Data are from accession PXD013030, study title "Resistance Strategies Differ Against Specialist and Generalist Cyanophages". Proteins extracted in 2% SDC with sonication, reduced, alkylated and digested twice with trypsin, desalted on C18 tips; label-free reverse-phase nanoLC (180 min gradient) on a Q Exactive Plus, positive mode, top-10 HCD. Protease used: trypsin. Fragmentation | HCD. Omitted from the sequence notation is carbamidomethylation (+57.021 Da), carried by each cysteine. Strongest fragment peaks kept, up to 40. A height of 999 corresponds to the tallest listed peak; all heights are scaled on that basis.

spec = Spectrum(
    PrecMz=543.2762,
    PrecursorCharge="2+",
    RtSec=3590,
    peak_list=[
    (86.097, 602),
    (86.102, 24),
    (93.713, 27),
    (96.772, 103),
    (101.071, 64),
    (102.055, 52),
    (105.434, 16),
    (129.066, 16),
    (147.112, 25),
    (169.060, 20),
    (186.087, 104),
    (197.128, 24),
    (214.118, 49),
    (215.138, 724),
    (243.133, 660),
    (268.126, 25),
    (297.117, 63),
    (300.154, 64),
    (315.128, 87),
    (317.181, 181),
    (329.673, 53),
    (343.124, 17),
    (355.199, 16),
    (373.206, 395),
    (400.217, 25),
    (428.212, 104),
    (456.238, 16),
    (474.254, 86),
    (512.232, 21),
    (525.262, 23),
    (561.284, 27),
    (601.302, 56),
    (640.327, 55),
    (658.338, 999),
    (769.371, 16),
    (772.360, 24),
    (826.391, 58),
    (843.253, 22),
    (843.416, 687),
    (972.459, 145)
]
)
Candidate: LEGQPSTPEK
Confidence in the match: very high
PTMs: none; Calculated monoisotopic mass: 1084.5401 Da; Measured neutral mass: 1084.538 Da; Order taken from the database: P8-E9
Labelled peaks:
86.10: Imm-L/I
101.07: Imm-Q
102.06: Imm-E
147.11: y1
186.09: internal GQ
215.14: a2
243.13: b2
297.12: internal EGQ-H2O
300.15: b3
315.13: internal EGQ
329.67: y6++
355.20: y3-H2O
373.21: y3
400.22: a4
428.21: b4
474.25: y4
512.23: internal PSTPE
525.26: b5
561.28: y5
640.33: y6-H2O
658.34: y6
769.37: y7-NH3
826.39: y8-NH3
843.42: y8
972.46: y9